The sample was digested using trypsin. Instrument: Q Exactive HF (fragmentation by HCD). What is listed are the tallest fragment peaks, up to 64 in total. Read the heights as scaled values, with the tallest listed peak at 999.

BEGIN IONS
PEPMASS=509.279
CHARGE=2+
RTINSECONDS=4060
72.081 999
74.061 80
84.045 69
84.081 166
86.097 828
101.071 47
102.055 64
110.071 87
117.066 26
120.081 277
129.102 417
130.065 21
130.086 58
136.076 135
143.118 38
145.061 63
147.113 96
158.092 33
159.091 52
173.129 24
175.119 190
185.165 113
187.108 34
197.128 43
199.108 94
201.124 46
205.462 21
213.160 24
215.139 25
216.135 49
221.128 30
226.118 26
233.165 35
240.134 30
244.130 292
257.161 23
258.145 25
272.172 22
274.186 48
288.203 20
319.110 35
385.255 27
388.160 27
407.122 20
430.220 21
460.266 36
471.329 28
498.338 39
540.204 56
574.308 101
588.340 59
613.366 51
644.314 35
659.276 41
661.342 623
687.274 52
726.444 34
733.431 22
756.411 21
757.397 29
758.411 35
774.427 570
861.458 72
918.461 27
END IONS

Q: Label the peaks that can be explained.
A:
| m/z | ion |
|---|---|
| 175.119 | y1 +R |
| 274.186 | y2 +V |
| 460.266 | y3 +W |
| 574.308 | y4 +N |
| 661.342 | y5 +S |
| 774.427 | y6 +I |
| 145.061 | b2 +SG |
| 244.130 | b3 +V |
| 158.092 | y1-NH3 |
| 257.161 | y2-NH3 |
| 644.314 | y5-NH3 |
| 756.411 | y6-H2O |
| 757.397 | y6-NH3 |
| 226.118 | b3-H2O |
| 117.066 | a2 |
| 216.135 | a3 |
| 173.129 | int(IS-CO) |
| 185.165 | int(VI-CO) |
| 201.124 | int(IS) |
| 213.160 | int(VI) |
| 388.160 | int(SNW) |
| 72.081 | immonium V |
| 86.097 | immonium L/I |
| 159.091 | immonium W |

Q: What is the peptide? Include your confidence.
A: SGVISNWVR
Confidence: 99%
Next best: nothing close

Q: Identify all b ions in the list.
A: b2 and b3.

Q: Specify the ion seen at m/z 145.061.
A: m/z 145.061, ion b2, the first 2 residues (SG), charge 1+.

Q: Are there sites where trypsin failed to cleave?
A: Missed sites: 0.

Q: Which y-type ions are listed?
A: y1, y2, y3, y4, y5 and y6.